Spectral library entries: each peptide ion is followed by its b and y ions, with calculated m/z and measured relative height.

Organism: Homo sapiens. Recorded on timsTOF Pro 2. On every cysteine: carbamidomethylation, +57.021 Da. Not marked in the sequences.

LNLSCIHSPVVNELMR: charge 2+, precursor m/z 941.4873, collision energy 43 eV
<peaks>
1) m/z 428.250 (100) = b4
2) m/z 701.365 (53) = b6
3) m/z 838.424 (76) = b7
4) m/z 957.519 (53) = y8
5) m/z 1121.577 (24) = b10
6) m/z 1181.609 (58) = y10
</peaks>

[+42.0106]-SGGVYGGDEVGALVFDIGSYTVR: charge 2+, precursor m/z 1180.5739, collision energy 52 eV
<peaks>
1) m/z 343.161 (66) = b4
2) m/z 375.235 (37) = y3
3) m/z 506.225 (52) = b5
4) m/z 538.298 (35) = y4
5) m/z 563.246 (30) = b6
6) m/z 620.267 (66) = b7
7) m/z 625.330 (63) = y5
8) m/z 682.352 (15) = y6
9) m/z 735.294 (69) = b8
10) m/z 795.436 (14) = y7
11) m/z 864.337 (79) = b9
12) m/z 910.463 (17) = y8
13) m/z 1020.427 (15) = b11
14) m/z 1057.531 (55) = y9
15) m/z 1091.464 (59) = b12
16) m/z 1156.600 (17) = y10
17) m/z 1204.548 (18) = b13
18) m/z 1269.684 (18) = y11
19) m/z 1340.721 (34) = y12
20) m/z 1397.742 (14) = y13
21) m/z 1496.811 (100) = y14
</peaks>

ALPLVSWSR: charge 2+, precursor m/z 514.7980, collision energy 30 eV
<peaks>
1) m/z 448.230 (32) = y3
2) m/z 535.262 (17) = y4
3) m/z 634.331 (100) = y5
4) m/z 747.415 (76) = y6
5) m/z 844.468 (33) = y7
</peaks>

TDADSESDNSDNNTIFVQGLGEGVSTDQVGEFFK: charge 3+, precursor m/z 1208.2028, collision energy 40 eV
<peaks>
1) m/z 288.119 (34) = b3
2) m/z 294.181 (77) = y2
3) m/z 403.146 (26) = b4
4) m/z 441.250 (68) = y3
5) m/z 485.237 (28) = y8 2+
6) m/z 570.292 (23) = y4
7) m/z 619.221 (29) = b6
8) m/z 627.314 (28) = y5
9) m/z 726.382 (23) = y6
10) m/z 750.354 (51) = y14 2+
11) m/z 821.280 (37) = b8
12) m/z 835.407 (69) = y16 2+
13) m/z 899.436 (26) = y17 2+
14) m/z 948.971 (62) = y18 2+
15) m/z 969.468 (29) = y8
16) m/z 1022.505 (71) = y19 2+
17) m/z 1070.515 (61) = y9
18) m/z 1129.571 (12) = y21 2+
19) m/z 1137.381 (13) = b11
20) m/z 1157.547 (46) = y10
21) m/z 1243.614 (14) = y23 2+
22) m/z 1256.616 (50) = y11
23) m/z 1313.637 (24) = y12
24) m/z 1365.467 (11) = b13
25) m/z 1401.664 (46) = y26 2+
26) m/z 1442.680 (26) = y13
27) m/z 1459.178 (23) = y27 2+
28) m/z 1466.515 (11) = b14
29) m/z 1499.701 (30) = y14
30) m/z 1579.599 (100) = b15
31) m/z 1669.807 (12) = y16
</peaks>

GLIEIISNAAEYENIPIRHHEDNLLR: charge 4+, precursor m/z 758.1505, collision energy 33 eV
<peaks>
1) m/z 284.197 (49) = b3
2) m/z 288.203 (64) = y2
3) m/z 413.239 (70) = b4
4) m/z 448.733 (16) = y7 2+
5) m/z 515.330 (30) = y4
6) m/z 526.324 (60) = b5
7) m/z 639.408 (65) = b6
8) m/z 651.855 (19) = y10 2+
9) m/z 700.381 (55) = y11 2+
10) m/z 756.923 (13) = y12 2+
11) m/z 759.400 (14) = y6
12) m/z 813.945 (30) = y13 2+
13) m/z 878.466 (65) = y14 2+
14) m/z 896.458 (47) = y7
15) m/z 959.998 (48) = y15 2+
16) m/z 1024.519 (100) = y16 2+
17) m/z 1033.517 (14) = y8
18) m/z 1060.038 (100) = y17 2+
19) m/z 1067.568 (19) = b19 2+
20) m/z 1095.556 (62) = y18 2+
21) m/z 1152.578 (14) = y19 2+
22) m/z 1196.094 (32) = y20 2+
23) m/z 1252.636 (14) = y21 2+
24) m/z 1399.755 (29) = y11
</peaks>

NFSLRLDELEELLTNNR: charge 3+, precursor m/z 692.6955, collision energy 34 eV
<peaks>
1) m/z 289.162 (22) = y2
2) m/z 403.205 (6) = y3
3) m/z 488.248 (33) = b8 2+
4) m/z 504.252 (42) = y4
5) m/z 544.790 (15) = b9 2+
6) m/z 609.312 (17) = b10 2+
7) m/z 617.337 (100) = y5
8) m/z 618.336 (24) = b5
9) m/z 673.833 (10) = b11 2+
10) m/z 730.375 (17) = b12 2+
11) m/z 730.421 (44) = y6
12) m/z 731.420 (5) = b6
13) m/z 846.447 (5) = b7
14) m/z 859.463 (22) = y7
15) m/z 864.468 (10) = y14 2+
16) m/z 907.984 (51) = y15 2+
17) m/z 975.489 (4) = b8
18) m/z 981.518 (13) = y16 2+
19) m/z 988.506 (14) = y8
20) m/z 1088.573 (21) = b9
21) m/z 1101.590 (26) = y9
22) m/z 1217.616 (10) = b10
23) m/z 1346.659 (20) = b11
24) m/z 1459.743 (11) = b12
</peaks>

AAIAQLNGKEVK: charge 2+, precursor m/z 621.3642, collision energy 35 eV
<peaks>
1) m/z 246.181 (51) = y2
2) m/z 256.166 (77) = b3
3) m/z 327.203 (23) = b4
4) m/z 375.224 (63) = y3
5) m/z 455.261 (46) = b5
6) m/z 503.319 (16) = y4
7) m/z 560.340 (39) = y5
8) m/z 674.383 (56) = y6
9) m/z 682.388 (14) = b7
10) m/z 787.467 (100) = y7
11) m/z 915.526 (100) = y8
12) m/z 986.563 (67) = y9
13) m/z 996.547 (93) = b10
14) m/z 1095.616 (31) = b11
15) m/z 1099.647 (50) = y10
</peaks>

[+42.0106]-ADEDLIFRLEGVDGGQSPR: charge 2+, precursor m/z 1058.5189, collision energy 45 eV
<peaks>
1) m/z 473.151 (67) = b4
2) m/z 544.284 (100) = y5
3) m/z 601.305 (67) = y6
4) m/z 872.422 (20) = y9
5) m/z 1244.616 (13) = b10
6) m/z 1301.637 (13) = b11
7) m/z 1400.706 (36) = b12
8) m/z 1515.733 (53) = b13
</peaks>

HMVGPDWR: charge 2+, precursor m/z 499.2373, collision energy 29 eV
<peaks>
1) m/z 269.107 (26) = b2
2) m/z 361.198 (100) = y2
3) m/z 368.175 (61) = b3
4) m/z 573.278 (12) = y4
5) m/z 630.299 (11) = y5
6) m/z 729.368 (43) = y6
7) m/z 860.408 (47) = y7
</peaks>

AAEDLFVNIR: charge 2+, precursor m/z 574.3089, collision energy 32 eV
<peaks>
1) m/z 272.124 (47) = b3
2) m/z 402.246 (42) = y3
3) m/z 501.314 (33) = y4
4) m/z 648.383 (88) = y5
5) m/z 761.467 (100) = y6
6) m/z 876.494 (52) = y7
7) m/z 1005.536 (51) = y8
8) m/z 1076.573 (25) = y9
</peaks>